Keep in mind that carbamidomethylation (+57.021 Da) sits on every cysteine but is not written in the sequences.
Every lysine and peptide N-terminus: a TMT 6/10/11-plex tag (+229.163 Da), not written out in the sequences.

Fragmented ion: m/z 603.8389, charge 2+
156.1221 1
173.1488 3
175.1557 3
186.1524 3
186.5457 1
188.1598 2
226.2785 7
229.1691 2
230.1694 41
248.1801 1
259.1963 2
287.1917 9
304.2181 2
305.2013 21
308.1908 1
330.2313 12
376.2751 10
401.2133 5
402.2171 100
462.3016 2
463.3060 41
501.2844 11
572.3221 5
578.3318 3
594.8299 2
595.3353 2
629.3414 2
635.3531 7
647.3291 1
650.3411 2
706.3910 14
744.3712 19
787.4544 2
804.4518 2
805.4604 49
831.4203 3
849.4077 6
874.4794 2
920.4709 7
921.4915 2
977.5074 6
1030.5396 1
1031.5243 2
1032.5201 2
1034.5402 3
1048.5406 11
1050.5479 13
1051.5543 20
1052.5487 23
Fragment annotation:
ion	m/z
y_1 +K	376.2751
y_2 +S	463.3060
y_3 +D	578.3318
y_4 +G	635.3531
y_5 +A	706.3910
y_6 +V	805.4604
b_1 +G	287.1917
b_2 +N(+0.98)	402.2171
b_3 +V	501.2844
b_4 +A	572.3221
b_5 +G	629.3414
b_6 +D	744.3712
y_6-H2O	787.4544
a_1	259.1963
parent-H2O++	594.8299
cleaved tag	230.1694
parent-H2O++ iso1	595.3353
Rank 1: GN(+0.98)VAGDSK (very strong)
PTMs: deamidation on N2 | Formula: C45[13C]8H89N11[15N]2O18 | Theoretical neutral mass: 1205.6658 Da | Mass error: -2.1 ppm | Order not shown by the fragments: none

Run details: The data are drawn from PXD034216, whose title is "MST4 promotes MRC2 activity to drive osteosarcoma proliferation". The sample under study is from Homo sapiens. The peptides come from proteins digested with trypsin. Recorded with HCD fragmentation (instrument: Orbitrap Fusion).